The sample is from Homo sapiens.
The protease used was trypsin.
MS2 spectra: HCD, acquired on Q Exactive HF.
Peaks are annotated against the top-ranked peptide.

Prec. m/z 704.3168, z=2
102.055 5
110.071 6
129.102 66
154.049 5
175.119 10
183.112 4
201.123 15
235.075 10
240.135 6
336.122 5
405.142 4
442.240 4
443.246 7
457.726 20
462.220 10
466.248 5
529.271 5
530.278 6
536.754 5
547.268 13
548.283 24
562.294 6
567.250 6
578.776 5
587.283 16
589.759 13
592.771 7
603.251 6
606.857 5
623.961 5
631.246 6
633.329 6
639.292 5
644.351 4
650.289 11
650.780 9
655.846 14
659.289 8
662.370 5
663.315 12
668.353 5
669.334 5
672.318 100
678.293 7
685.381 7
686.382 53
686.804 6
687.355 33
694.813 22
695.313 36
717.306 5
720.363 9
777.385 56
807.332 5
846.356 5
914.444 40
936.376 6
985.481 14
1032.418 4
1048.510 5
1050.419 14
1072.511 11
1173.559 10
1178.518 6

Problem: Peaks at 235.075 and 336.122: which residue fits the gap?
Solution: The difference is 101.047, which corresponds to threonine (T), residue mass 101.048.

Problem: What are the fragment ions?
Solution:
- 175.119: y(1) +R
- 562.294: y(5)
- 633.329: y(6) +A
- 720.363: y(7) +S
- 777.385: y(8) +G
- 914.444: y(9) +H
- 457.726: y(9)++
- 985.481: y(10) +A
- 1072.511: y(11) +S
- 1173.559: y(12) +T
- 587.283: y(12)++
- 235.075: b(2) +SM(+15.99)
- 336.122: b(3) +T
- 631.246: b(6) +SAH
- 578.776: y(12)-NH3++
- 405.142: b(4)-H2O
- 567.250: b(6)-CH4SO
- 603.251: a(6)
- 672.318: precursor-CH4SO++
- 695.313: precursor-H2O++
- 110.071: imm H

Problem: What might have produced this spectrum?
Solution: SM(+15.99)TSAHGSASVNSR (confidence 0.99)

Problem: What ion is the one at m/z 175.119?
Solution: Peak m/z 175.119 -> y(1): the last residue (R), charge 1+.

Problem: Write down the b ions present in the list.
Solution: b2, b3 and b6.

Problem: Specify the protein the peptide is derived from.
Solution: Centrosomal protein of 170 kDa (CEP170, Q5SW79), residues 1216 to 1229.